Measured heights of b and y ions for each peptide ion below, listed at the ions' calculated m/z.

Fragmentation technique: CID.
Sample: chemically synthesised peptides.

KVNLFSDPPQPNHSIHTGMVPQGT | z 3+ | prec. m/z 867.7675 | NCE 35
305.146 2 y3
342.214 2 b3
345.203 1 b6 2+
402.198 139 y4
451.243 2 b8 2+
455.298 5 b4
464.221 1 y9 2+
501.267 14 y5
563.798 4 b10 2+
564.279 1 y11 2+
602.366 16 b5
612.325 2 b11 2+
632.307 4 y6
669.346 6 b12 2+
689.329 13 y7
689.398 13 b6
737.875 11 b13 2+
738.357 34 y14 2+
781.392 9 b14 2+
790.376 18 y8
802.386 13 y15 2+
804.425 600 b7
837.934 25 b15 2+
899.439 999 y17 2+
906.463 27 b16 2+
927.435 14 y9
956.952 23 y18 2+
956.987 23 b17 2+
985.498 15 b18 2+
998.531 4 b9
1000.468 18 y19 2+
1040.519 8 y10
1051.018 69 b19 2+
1074.002 39 y20 2+
1100.552 685 b20 2+
1126.589 30 b10
1127.551 30 y11
1130.544 9 y21 2+
1149.078 11 b21 2+
1187.566 28 y22 2+
1213.108 11 b22 2+
1223.642 3 b11
1237.100 29 y23 2+
1241.618 5 b23 2+
1264.610 3 y12
1337.685 3 b12
1378.653 6 y13
1474.744 2 b13
1475.706 9 y14
1561.776 1 b14
1603.765 1 y15
1674.860 1 b15
1700.817 1 y16
1797.870 1 y17

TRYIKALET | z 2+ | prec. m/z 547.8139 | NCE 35
249.108 117 y2
258.156 116 b2
281.166 2 y5 2+
331.703 17 b5 2+
362.192 42 y3
367.221 61 b6 2+
419.239 1 y7 2+
421.219 174 b3
423.763 504 b7 2+
433.229 53 y4
488.285 909 b8 2+
497.290 656 y8 2+
534.303 999 b4
561.324 103 y5
662.398 691 b5
674.408 26 y6
733.436 393 b6
837.472 85 y7
846.520 746 b7
975.562 60 b8
993.573 4 y8

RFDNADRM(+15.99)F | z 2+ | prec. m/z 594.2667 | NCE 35
267.127 7 b4 2+
304.177 77 b2
313.122 30 y2
360.159 4 b6 2+
385.169 1 y6 2+
419.204 999 b3
438.210 321 b7 2+
469.223 639 y3
511.727 185 b8 2+
516.216 6 y8 2+
533.247 105 b4
584.250 14 y4
604.284 44 b5
655.287 19 y5
719.311 929 b6
769.330 659 y6
875.412 43 b7
884.357 59 y7
1031.425 52 y8

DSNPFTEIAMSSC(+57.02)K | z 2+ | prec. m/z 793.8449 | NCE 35
307.143 70 y2
317.109 62 b3
394.175 297 y3
414.162 45 b4
463.210 41 y8 2+
481.208 628 y4
561.230 66 b5
587.268 19 y10 2+
612.248 738 y5
635.794 639 y11 2+
662.278 130 b6
683.285 827 y6
692.815 434 y12 2+
736.331 14 y13 2+
796.369 5 y7
904.405 388 b8
925.412 340 y8
975.442 472 b9
1026.459 313 y9
1106.482 535 b10
1173.528 140 y10
1193.514 299 b11
1270.581 999 y11
1280.546 8 b12
1384.624 27 y12
1440.577 17 b13

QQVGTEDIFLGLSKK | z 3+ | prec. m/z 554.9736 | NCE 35
181.624 1 y3 2+
238.166 2 y4 2+
257.124 9 b2
266.676 4 y5 2+
275.208 4 y2
323.218 23 y6 2+
356.193 8 b3
362.240 19 y3
396.753 58 y7 2+
413.214 18 b4
453.295 69 y8 2+
475.324 25 y4
510.808 31 y9 2+
514.262 15 b5
532.345 182 y5
575.329 67 y10 2+
625.853 62 y11 2+
643.305 5 b6
645.429 200 y6
654.364 999 y12 2+
703.898 481 y13 2+
758.332 14 b7
758.904 47 b14 2+
767.927 13 y14 2+
792.498 80 y7
871.416 4 b8
905.582 5 y8
1018.484 3 b9
1020.609 4 y9
1131.568 1 b10
1149.651 1 y10
1188.589 1 b11
1301.674 1 b12
1388.706 1 b13

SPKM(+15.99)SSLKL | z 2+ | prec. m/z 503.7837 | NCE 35
185.092 50 b2
230.615 3 b4 2+
230.660 3 y4 2+
260.197 185 y2
274.131 1 b5 2+
274.176 1 y5 2+
313.187 70 b3
317.647 9 b6 2+
373.281 26 y3
374.189 13 b7 2+
411.741 920 y7 2+
438.236 928 b8 2+
460.222 317 b4
460.268 317 y8 2+
460.313 317 y4
547.254 109 b5
547.345 109 y5
634.286 61 b6
694.380 171 y6
747.371 999 b7
822.475 83 y7
875.466 24 b8
919.528 3 y8

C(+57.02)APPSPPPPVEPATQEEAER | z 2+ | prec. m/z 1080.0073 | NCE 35
329.128 4 b3
375.199 2 y3
426.181 1 b4
504.241 3 y4
513.213 15 b5
580.265 1 y10 2+
610.265 11 b6
633.284 3 y5
678.326 2 y12 2+
707.318 9 b7
726.852 39 y13 2+
761.342 4 y6
775.378 13 y14 2+
804.371 4 b8
823.905 414 y15 2+
862.390 4 y7
867.421 15 y16 2+
901.424 1 b9
915.947 5 y17 2+
933.427 2 y8
964.473 999 y18 2+
1000.492 14 b10
1030.480 64 y9
1129.535 34 b11
1159.523 21 y10
1226.587 1 b12
1258.591 1 y11
1297.625 2 b13
1355.644 11 y12
1398.672 3 b14
1452.697 27 y13
1526.731 2 b15
1549.749 43 y14
1646.802 123 y15
1655.773 2 b16
1733.834 3 y16
1784.816 2 b17
1830.887 11 y17
1855.853 1 b18
1927.940 2 y18
1984.896 4 b19

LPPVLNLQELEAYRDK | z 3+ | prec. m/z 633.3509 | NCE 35
211.144 34 b2
262.140 1 y2
308.197 2 b3
326.674 2 y5 2+
391.196 2 y6 2+
407.265 5 b4
418.241 2 y3
447.738 4 y7 2+
512.259 2 y8 2+
520.349 12 b5
576.288 2 y9 2+
581.304 23 y4
634.392 1 b6
652.341 4 y5
689.852 13 y11 2+
746.394 21 y12 2+
747.476 6 b7
781.384 3 y6
795.928 18 y13 2+
818.956 3 b14 2+
844.454 999 y14 2+
875.535 1 b8
876.470 8 b15 2+
892.981 28 y15 2+
894.468 1 y7
1004.578 3 b9
1023.511 7 y8
1117.662 1 b10
1151.569 1 y9
1246.704 1 b11
1264.653 1 y10

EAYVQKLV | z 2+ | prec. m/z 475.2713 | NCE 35
201.087 131 b2
231.170 178 y2
293.700 45 y5 2+
359.265 803 y3
360.190 131 b6 2+
364.150 296 b3
375.231 254 y6 2+
410.750 31 y7 2+
416.732 999 b7 2+
463.219 117 b4
487.324 913 y4
586.392 412 y5
591.277 56 b5
719.372 134 b6
749.456 307 y6
820.493 69 y7
832.456 532 b7

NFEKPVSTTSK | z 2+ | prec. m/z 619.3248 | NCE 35
234.145 133 y2
262.119 154 b2
262.140 154 y5 2+
311.674 4 y6 2+
335.193 19 y3
358.192 6 b6 2+
360.200 4 y7 2+
391.161 269 b3
401.708 3 b7 2+
424.248 35 y8 2+
436.240 27 y4
452.232 2 b8 2+
488.769 34 y9 2+
502.756 35 b9 2+
519.256 18 b4
523.272 83 y5
546.272 10 b10 2+
562.303 134 y10 2+
622.341 3 y6
715.377 27 b6
719.393 999 y7
802.409 17 b7
847.488 298 y8
903.457 16 b8
976.531 270 y9
1004.505 32 b9
1091.537 36 b10
1123.599 2 y10

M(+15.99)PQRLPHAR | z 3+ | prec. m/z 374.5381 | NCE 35
175.119 93 y1
192.111 22 y3 2+
240.638 133 y4 2+
245.095 54 b2
246.156 89 y2
265.131 197 b4 2+
297.180 155 y5 2+
321.673 108 b5 2+
370.200 30 b6 2+
375.230 13 y6 2+
383.215 147 y3
439.259 244 y7 2+
474.248 65 b8 2+
480.268 487 y4
487.786 999 y8 2+
529.255 64 b4
593.352 16 y5
642.339 46 b5
739.392 4 b6
876.451 1 b7